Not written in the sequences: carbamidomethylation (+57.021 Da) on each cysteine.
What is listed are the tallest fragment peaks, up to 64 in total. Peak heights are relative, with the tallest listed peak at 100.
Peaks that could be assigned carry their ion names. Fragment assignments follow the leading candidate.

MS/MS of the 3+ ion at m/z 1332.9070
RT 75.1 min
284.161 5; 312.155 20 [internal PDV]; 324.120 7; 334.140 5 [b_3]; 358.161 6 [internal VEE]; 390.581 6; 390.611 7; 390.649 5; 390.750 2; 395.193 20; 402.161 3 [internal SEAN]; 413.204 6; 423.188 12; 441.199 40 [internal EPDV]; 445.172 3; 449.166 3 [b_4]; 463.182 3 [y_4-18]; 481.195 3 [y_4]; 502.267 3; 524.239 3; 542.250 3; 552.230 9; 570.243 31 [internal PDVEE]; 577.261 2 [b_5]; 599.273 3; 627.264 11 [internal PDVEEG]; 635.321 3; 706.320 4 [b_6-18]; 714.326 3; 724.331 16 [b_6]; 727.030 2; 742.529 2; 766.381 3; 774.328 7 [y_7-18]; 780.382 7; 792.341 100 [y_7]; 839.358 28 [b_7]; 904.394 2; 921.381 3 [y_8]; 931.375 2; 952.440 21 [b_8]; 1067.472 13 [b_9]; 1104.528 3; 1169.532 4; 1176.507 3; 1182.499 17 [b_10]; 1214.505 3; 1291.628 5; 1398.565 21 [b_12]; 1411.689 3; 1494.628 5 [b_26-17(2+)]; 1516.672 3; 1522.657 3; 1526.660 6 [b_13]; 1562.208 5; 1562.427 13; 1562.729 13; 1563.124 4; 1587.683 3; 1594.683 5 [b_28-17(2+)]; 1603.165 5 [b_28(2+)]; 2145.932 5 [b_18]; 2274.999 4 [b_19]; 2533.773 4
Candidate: ADFDKFDIDDTDKTFEELENQSEANSAEPDVEEGF
Confidence in the match: fairly confident
Elemental formula: C171H246N40O71 | Monoisotopic mass: 3995.6869 Da | Precursor mass error: +3.1 ppm | Explained intensity: 68% | Backbone bonds with an ion: 15 of 34 | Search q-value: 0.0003 | Observed mass: 3995.699 Da

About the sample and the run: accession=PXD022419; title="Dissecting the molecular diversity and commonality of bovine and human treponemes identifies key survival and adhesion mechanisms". Sample details: organism: Treponema phagedenis; material: cell pellet. The proteins were cleaved with trypsin. MS used: Q Exactive.